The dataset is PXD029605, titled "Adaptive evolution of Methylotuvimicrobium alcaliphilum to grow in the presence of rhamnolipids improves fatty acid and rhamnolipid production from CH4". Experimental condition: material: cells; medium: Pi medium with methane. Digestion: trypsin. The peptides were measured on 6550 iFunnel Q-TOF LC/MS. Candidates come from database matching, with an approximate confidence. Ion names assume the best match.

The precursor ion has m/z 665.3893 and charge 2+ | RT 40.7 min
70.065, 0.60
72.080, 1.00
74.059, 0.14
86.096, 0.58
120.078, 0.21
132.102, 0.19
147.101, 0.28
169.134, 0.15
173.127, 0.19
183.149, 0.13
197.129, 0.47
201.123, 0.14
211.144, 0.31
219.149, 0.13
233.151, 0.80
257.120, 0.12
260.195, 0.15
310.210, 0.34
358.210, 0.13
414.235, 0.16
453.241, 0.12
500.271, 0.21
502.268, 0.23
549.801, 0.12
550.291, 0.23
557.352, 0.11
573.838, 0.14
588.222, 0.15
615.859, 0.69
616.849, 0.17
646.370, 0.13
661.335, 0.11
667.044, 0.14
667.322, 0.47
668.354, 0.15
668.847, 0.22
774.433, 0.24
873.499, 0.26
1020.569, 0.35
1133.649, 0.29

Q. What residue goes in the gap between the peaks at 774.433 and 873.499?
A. A residue mass of 99.068, that of valine (V), matches the observed gap of 99.066.

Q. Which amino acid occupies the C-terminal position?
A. Lysine [K].

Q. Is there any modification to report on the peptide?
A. No modifications to list.

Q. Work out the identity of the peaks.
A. 260.195 y2 +IK, 646.370 y6, 774.433 y7 +Q, 873.499 y8 +V, 1020.569 y9 +F, 1133.649 y10 +L, 615.859 y11++ +P, 197.129 b2 +VP, 310.210 b3 +L, 502.268 y9-NH3++, 169.134 a2, 183.149 PL-CO internal, 211.144 PL internal, 358.210 PLF internal, 70.065 imm(P), 72.080 imm(V), 74.059 imm(T), 86.096 imm(L/I), 120.078 imm(F)

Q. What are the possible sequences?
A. VPLFVQTGEVIK
Conf.: very high

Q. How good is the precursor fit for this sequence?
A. The calculated m/z equals 665.3925; accordingly, the error equals -4.8 ppm.

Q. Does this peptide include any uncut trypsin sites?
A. No.